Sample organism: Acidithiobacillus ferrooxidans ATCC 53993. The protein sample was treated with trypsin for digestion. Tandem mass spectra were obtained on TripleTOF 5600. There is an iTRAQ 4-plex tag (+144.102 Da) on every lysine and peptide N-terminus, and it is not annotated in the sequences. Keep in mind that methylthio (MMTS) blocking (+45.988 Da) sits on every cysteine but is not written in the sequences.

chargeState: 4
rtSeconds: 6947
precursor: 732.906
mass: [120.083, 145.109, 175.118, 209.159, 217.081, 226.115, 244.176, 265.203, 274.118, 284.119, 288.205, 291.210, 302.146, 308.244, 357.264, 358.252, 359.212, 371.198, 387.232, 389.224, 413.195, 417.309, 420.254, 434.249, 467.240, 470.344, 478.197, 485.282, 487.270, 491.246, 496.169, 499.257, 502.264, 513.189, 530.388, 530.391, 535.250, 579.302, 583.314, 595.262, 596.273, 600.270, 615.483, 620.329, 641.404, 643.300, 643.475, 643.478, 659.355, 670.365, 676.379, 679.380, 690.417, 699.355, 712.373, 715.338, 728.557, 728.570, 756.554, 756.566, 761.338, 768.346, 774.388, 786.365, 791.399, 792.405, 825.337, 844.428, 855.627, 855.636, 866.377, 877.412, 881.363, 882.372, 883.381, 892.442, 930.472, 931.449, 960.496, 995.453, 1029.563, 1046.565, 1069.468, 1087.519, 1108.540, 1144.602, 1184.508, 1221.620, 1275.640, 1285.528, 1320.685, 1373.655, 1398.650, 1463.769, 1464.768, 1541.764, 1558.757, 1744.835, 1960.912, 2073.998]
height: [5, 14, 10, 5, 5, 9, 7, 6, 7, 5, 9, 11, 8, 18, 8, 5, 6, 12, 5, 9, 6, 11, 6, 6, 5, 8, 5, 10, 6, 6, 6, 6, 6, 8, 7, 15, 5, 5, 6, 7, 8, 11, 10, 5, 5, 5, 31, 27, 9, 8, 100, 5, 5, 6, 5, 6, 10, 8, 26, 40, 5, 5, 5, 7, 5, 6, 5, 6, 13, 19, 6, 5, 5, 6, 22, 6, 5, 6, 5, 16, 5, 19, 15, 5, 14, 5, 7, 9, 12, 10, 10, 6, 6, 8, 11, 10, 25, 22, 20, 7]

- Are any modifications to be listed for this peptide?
  No reportable modification.

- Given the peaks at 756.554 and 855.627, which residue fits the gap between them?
  A gap of 99.073 fits valine (V), residue mass 99.068.

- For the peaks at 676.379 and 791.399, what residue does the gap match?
  The gap amounts to 115.020; the matching residue is aspartate (D) at residue mass 115.027.

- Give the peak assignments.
  - y1, 175.118
- y2, 288.205
- y5, 676.379
- y6, 791.399
- y8, 1046.565
- y10, 1275.640
- y13, 1558.757
- y15, 1744.835
- y17, 1960.912
- y18, 2073.998
- b1, 417.309
- b1^2, 209.159
- b2, 530.391
- b3, 643.475
- b4, 756.554
- b5, 855.627
- y5-17, 659.355
- y6-17, 774.388
- y7-17, 930.472
- y8-17, 1029.563
- y11-17, 1373.655
- y13-17, 1541.764
- a3, 615.483
- internal-PQYL, 502.264
- tag ion, 145.109

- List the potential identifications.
  KLLLVITDGEPADNDVRDPQYLR [0.99]

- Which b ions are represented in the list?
  b1, b2, b3, b4 and b5.

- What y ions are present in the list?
  y1, y2, y5, y6, y8, y10, y13, y15, y17 and y18.

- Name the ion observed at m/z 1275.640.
  m/z 1275.640 is labelled y10, which refers to the last 10 residues (NDVRDPQYLR), charge 1+.